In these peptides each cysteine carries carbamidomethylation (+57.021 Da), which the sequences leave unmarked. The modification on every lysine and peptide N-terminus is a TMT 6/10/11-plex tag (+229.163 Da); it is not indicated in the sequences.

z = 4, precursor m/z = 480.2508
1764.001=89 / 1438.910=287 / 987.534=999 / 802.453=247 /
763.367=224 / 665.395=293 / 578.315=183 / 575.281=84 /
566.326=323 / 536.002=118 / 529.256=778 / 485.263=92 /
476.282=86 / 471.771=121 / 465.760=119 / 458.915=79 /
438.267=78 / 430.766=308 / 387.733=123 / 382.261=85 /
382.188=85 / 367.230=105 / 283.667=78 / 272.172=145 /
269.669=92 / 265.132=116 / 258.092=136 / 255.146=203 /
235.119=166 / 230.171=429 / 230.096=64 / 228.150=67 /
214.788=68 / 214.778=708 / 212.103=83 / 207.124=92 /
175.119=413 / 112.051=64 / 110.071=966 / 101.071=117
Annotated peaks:
175.119,y1+ +R
272.172,y2+ +P
529.256,y4+ +PC
265.132,y4++
763.367,y6+ +PH
382.188,y6++
367.230,b1+ +H
438.267,b2+ +A
566.326,b3+ +Q
283.667,b3++
665.395,b4+ +V
802.453,b5+ +H
465.760,b7++ +AG
987.534,b8+ +G
578.315,b10++ +PA
255.146,y2-NH3+
485.263,b8-H2O++
207.124,int(PH-CO)
212.103,int(GGP)
230.096,int(PC-CO)
235.119,int(PH)
258.092,int(PC)
101.071,imm. Q
110.071,imm. H
230.171,whole tag
Interpretation: HAQVHAGGPAPHPCPR (0.99)
Mods: only the fixed ones; Calculated mass: 1916.9743 Da; Share of listed intensity explained: 73%; Cleavages seen: 11 of 15; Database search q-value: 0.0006; Protein match: Zinc finger protein 579 (ZNF579, Q8NAF0); Position in protein: 430-445; Protein's organism: Homo sapiens; Neutral mass: 1916.974 Da

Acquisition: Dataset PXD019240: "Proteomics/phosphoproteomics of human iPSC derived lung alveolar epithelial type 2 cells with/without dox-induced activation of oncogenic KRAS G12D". This sample is of Homo sapiens origin. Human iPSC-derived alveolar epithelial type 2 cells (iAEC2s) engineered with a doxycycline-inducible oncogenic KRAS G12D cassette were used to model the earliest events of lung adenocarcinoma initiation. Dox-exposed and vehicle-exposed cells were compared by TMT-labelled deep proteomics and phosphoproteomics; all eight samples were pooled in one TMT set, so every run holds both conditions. Experimental condition: strain: iPSC line with NKX2-1 GFP and SFTPC tdTomato reporters; material: iPSC-derived alveolar epithelial type 2 cells; genotype: doxycycline-inducible KRAS G12D in AAVS1; extract: whole proteome; tmt mix: doxycycline vs vehicle. Cleaved with trypsin. What were the spectra measured on? Q Exactive HF-X. Peaks come from MaxQuant's processed lists, in which most multiply charged fragments are given as 1+.